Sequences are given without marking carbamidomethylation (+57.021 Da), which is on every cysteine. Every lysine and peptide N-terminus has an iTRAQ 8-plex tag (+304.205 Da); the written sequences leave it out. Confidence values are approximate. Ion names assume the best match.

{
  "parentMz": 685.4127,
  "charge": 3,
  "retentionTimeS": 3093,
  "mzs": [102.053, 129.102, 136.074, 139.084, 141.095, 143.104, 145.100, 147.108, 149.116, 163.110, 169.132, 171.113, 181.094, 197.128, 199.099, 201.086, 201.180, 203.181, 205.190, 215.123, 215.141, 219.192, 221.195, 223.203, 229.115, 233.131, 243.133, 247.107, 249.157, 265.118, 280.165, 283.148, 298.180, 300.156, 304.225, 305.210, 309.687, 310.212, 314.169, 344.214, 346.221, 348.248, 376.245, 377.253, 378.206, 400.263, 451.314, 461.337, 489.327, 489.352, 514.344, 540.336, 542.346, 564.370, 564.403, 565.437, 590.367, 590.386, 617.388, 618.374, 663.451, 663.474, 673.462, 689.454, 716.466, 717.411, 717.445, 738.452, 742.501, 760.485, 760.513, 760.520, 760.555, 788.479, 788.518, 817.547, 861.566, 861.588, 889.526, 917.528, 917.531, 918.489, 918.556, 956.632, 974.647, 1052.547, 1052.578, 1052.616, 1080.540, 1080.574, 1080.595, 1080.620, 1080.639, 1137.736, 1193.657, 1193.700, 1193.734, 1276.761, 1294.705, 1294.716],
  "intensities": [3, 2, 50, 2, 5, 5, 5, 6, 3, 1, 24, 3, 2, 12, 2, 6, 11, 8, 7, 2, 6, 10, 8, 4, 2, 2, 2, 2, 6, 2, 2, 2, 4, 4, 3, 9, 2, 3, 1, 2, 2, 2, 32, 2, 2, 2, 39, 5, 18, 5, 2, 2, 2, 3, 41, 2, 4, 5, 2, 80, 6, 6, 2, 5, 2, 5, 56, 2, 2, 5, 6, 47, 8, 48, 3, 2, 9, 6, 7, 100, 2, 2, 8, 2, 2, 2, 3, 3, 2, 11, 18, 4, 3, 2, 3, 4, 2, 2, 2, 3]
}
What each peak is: 102.053 [imm E] | 136.074 [imm Y] | 169.132 [int PV-CO] | 171.113 [int VA] | 197.128 [int PV] | 201.086 [int AE] | 243.133 [int LE] | 300.156 [int EVA] | 305.210 [cleaved tag] | 310.212 [int PVL] | 348.248 [a1] | 376.245 [b1] | 451.314 [y1] | 461.337 [a2] | 489.327 [b2] | 564.403 [y2] | 590.386 [a3] | 618.374 [b3] | 663.474 [y3] | 717.445 [b4] | 760.485 [a5] | 760.520 [y4] | 788.479 [b5] | 861.566 [y5] | 889.526 [a6] | 917.528 [b6] | 956.632 [y6-H2O] | 974.647 [y6] | 1080.595 [b7] | 1137.736 [y7] | 1193.657 [b8] | 1294.716 [b9]
Ranking:
- ALEVAEYLTPVLK: firm
Calculated mass: 2053.2285 Da
Precursor mass error: -5.9 ppm
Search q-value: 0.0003
Species: Mus musculus
Residues whose order the peaks leave open: none

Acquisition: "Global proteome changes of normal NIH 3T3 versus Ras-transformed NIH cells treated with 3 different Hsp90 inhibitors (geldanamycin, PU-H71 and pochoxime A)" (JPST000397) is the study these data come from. Taxon: Mus musculus. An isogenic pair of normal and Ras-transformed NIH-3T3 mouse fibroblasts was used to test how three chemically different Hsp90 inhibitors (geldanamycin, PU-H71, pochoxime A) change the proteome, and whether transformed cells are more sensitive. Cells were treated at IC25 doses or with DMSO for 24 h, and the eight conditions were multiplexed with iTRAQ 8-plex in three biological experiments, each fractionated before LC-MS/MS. Sample details: material: cultured fibroblast cells; time: 24 h treatment; medium: DMEM with 10% fetal bovine serum; mixed in run: normal NIH-3T3 and Ras-transformed NIH-3T3 cells treated with vehicle (DMSO), geldanamycin, PU-H71 or pochoxime A. The enzyme used for digestion was trypsin. Instrument = TripleTOF 5600.